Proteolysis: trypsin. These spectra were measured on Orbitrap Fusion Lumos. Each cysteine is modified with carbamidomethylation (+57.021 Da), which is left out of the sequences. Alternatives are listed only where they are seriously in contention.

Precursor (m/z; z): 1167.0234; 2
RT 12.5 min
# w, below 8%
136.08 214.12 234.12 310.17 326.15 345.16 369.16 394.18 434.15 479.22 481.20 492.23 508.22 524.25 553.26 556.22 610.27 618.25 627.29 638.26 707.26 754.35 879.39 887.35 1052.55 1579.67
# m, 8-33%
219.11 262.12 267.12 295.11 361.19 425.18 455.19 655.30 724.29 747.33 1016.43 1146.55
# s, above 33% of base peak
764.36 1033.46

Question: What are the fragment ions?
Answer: 136.08 [imm Y], 214.12 [int. VN], 234.12 [int. NF-CO], 262.12 [int. NF], 267.12 [a2], 295.11 [b2], 310.17 [y2], 326.15 [int. PNN], 345.16 [int. MVN], 361.19 [int. VNF], 394.18 [b3], 455.19 [int. PNNE], 481.20 [int. PGDPN], 492.23 [int. MVNF], 508.22 [b4], 553.26 [y4], 618.25 [int. PNNEY], 627.29 [a5], 638.26 [b5-NH3], 655.30 [b5], 747.33 [y6-NH3], 754.35 [b6], 764.36 [y6], 879.39 [y7], 1016.43 [y9-NH3], 1033.46 [y9], 1146.55 [y10], 1579.67 [y15]

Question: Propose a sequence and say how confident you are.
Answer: YMVNFVSGSSDIPGDPNNEYK
How sure: 99%
Next best: none in contention

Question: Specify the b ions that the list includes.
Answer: b2, b3, b4, b5 and b6.

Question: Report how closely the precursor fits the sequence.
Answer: The theoretical m/z is 1167.0232, which gives an error of +0.2 ppm.